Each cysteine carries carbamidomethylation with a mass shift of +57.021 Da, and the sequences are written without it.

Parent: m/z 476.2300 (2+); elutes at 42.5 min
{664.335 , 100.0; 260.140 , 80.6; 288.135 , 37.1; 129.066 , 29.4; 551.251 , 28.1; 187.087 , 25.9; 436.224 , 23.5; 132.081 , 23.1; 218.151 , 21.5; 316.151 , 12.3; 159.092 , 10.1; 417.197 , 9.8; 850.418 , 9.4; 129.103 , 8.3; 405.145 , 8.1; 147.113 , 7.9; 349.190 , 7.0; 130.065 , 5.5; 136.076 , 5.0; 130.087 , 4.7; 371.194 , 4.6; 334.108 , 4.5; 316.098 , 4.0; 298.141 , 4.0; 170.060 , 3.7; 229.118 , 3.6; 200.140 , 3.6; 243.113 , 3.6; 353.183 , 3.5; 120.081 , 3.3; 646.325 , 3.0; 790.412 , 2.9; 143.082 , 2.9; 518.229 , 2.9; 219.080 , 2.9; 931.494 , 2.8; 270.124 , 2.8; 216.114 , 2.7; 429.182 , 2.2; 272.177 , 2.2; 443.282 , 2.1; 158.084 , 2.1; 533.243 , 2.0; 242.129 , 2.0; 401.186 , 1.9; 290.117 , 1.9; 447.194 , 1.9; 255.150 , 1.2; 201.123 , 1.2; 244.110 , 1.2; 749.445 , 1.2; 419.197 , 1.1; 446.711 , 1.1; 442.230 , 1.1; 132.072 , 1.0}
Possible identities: {"TWLDSMAK": "90%"}
PTMs: none | Molecular formula: C42H66N10O13S | Mass error: -8.1 ppm | Protein: Dedicator of cytokinesis protein 11 (DOCK11, Q5JSL3) | Position in protein: 1620-1627 | Taxon: Homo sapiens | Observed mass: 950.445 Da | Residues the ladder does not order: none
Fragment matches:
y1-H2O 129.103
y1-NH3 130.087
y1 147.113
W immonium 159.092
y2-H2O 200.140
y2-NH3 201.123
y2 218.151
internal-SM 219.080
internal-LD 229.118
a2 260.140
b2-H2O 270.124
b2 288.135
internal-SMA 290.117
internal-LDS-H2O 298.141
internal-DSM-H2O 316.098
internal-LDS 316.151
internal-DSM 334.108
y3 349.190
internal-DSMA 405.145
y7-NH3(2+) 417.197
y4-NH3 419.197
y4 436.224
internal-LDSM 447.194
y5-H2O 533.243
y5 551.251
y6-H2O 646.325
y6 664.335
y7 850.418

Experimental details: Sampled organism(s): Homo sapiens. Digested with trypsin. For these spectra the fragmentation method was HCD.